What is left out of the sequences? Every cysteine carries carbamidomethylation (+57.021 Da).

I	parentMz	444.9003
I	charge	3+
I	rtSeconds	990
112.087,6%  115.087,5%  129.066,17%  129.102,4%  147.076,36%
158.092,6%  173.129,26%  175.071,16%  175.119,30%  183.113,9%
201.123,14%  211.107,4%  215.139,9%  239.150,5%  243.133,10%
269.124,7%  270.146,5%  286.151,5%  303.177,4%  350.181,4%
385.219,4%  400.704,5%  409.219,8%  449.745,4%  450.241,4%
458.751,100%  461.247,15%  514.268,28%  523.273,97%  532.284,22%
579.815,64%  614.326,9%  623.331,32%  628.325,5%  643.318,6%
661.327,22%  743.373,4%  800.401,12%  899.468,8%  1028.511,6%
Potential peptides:
#1 SSIEVREAGTQR [0.99]
Theoretical neutral mass: 1331.6793 Da; Mass error: -0.2 ppm; Share of listed intensity explained: 94%; Cleavages seen: 10 of 11; Neutral mass: 1331.679 Da; Stretches of unproven order: G9-T10
Peaks accounted for: R-NH3 immonium 112.087 | internal AG 129.066 | a2 147.076 | y1-NH3 158.092 | internal SI-CO 173.129 | b2 175.071 | y1 175.119 | internal SI-H2O 183.113 | internal SI 201.123 | internal IE-CO 215.139 | internal IE 243.133 | b3-H2O 270.146 | y2-NH3 286.151 | y2 303.177 | internal EVR 385.219 | y7-NH3^2 400.704 | y7^2 409.219 | y8-H2O^2 449.745 | y8-NH3^2 450.241 | y8^2 458.751 | y4 461.247 | y5-H2O 514.268 | y9^2 523.273 | y5 532.284 | y10^2 579.815 | y11-H2O^2 614.326 | y11^2 623.331 | y6-H2O 643.318 | y6 661.327 | y7-NH3 800.401 | y8-NH3 899.468 | y9-NH3 1028.511

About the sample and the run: Fragmentation technique: HCD. Source: synthetic peptides.